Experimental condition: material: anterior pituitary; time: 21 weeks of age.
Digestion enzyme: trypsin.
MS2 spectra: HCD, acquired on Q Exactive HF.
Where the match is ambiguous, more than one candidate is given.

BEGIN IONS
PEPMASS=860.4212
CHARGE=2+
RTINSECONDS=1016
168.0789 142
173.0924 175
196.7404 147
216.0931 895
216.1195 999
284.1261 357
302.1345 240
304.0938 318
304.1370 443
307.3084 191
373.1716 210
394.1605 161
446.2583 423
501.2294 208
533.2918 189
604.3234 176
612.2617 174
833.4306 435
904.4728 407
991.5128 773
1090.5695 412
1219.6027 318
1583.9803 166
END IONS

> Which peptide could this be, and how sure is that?
ATEAQEVSATQASPTTK
Match probability: 99%

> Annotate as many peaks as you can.
b2 at 173.0924, b3-H2O at 284.1261, b3 at 302.1345, b4 at 373.1716, y4 at 446.2583, b5 at 501.2294, y5 at 533.2918, y6 at 604.3234, b6-H2O at 612.2617, y8 at 833.4306, y9 at 904.4728, y10 at 991.5128, y11 at 1090.5695, y12 at 1219.6027